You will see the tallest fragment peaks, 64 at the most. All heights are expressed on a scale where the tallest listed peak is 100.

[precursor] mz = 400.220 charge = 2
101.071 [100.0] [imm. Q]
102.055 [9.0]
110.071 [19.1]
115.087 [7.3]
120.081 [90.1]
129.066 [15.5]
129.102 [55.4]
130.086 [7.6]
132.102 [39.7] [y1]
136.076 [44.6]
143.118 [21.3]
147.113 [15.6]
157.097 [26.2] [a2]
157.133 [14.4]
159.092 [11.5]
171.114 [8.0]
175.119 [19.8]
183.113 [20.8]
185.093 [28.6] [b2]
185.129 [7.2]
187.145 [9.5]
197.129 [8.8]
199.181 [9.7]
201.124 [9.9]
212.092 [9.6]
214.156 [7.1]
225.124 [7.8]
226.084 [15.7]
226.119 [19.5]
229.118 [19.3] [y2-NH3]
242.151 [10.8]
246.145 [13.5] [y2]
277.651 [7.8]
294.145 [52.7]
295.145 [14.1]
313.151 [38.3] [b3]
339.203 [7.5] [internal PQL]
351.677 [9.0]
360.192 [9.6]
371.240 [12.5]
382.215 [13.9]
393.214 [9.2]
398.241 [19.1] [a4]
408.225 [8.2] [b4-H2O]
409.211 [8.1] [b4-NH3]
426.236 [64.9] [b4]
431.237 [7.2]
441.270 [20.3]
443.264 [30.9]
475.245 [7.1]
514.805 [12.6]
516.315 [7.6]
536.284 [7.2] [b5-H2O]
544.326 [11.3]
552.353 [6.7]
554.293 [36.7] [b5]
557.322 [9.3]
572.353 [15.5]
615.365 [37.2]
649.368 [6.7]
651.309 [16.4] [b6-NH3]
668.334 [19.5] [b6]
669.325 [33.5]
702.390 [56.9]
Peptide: SPQLQNL
Estimated confidence: probable
Mods: none; Formula: C34H58N10O12; Calculated mass: 798.4236 Da; Share of listed intensity explained: 34%; Cleavages seen: 5 of 6; Measured neutral mass: 798.425 Da; Peptide ends: one end was not made by the enzyme; Residues the ladder does not order: S1-P2

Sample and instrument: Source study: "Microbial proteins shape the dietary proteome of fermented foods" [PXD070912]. Sample details: material: tempeh; extract: SDS lysate, S-Trap tryptic peptides. Protease: trypsin. The measurements used Orbitrap Exploris 480 as the mass spectrometer and HCD for fragmentation.